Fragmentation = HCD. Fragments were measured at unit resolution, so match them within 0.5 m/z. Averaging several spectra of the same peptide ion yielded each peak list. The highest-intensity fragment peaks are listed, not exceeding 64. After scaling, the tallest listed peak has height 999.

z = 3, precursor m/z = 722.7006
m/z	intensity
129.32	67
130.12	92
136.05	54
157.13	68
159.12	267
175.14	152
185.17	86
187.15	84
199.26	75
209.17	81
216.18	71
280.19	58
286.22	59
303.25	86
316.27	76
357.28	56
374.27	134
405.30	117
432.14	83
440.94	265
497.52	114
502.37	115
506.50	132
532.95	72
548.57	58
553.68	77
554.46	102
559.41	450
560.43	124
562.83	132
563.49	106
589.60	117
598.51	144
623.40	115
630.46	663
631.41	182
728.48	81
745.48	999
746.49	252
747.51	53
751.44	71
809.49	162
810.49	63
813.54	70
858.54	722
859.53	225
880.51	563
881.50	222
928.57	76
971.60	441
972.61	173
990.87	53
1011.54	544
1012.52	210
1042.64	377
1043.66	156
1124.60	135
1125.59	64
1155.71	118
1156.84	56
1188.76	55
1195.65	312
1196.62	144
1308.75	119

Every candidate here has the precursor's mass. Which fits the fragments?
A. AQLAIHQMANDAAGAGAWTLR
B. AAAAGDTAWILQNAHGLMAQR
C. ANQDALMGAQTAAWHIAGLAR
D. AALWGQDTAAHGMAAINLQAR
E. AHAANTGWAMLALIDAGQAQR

E, i.e. AHAANTGWAMLALIDAGQAQR. Series b and y, matched ions: 2 for A, 9 for B, 4 for C, 5 for D and 26 for E.

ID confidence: very high
What each peak is: 157.13 (y1-H2O) | 159.12 (Imm-W) | 175.14 (y1) | 209.17 (b2) | 280.19 (b3) | 286.22 (y2-NH3) | 303.25 (y2) | 357.28 (y3-NH3) | 374.27 (y3) | 405.30 (b8(2+)) | 440.94 (b9(2+)) | 497.52 (b10-H2O(2+)) | 502.37 (y4) | 506.50 (b10(2+)) | 559.41 (y5) | 560.43 (y5+i) | 562.83 (b11(2+)) | 589.60 (b12-H2O(2+)) | 598.51 (b12(2+)) | 623.40 (b7) | 630.46 (y6) | 631.41 (y6+i) | 728.48 (y7-NH3) | 745.48 (y7) | 746.49 (y7+i) | 809.49 (b8) | 810.49 (b8+i) | 858.54 (y8) | 859.53 (y8+i) | 880.51 (b9) | 881.50 (b9+i) | 971.60 (y9) | 972.61 (y9+i) | 1011.54 (b10) | 1012.52 (b10+i) | 1042.64 (y10) | 1043.66 (y10+i) | 1124.60 (b11) | 1125.59 (b11+i) | 1155.71 (y11) | 1156.84 (y11+i) | 1195.65 (b12) | 1196.62 (b12+i) | 1308.75 (b13)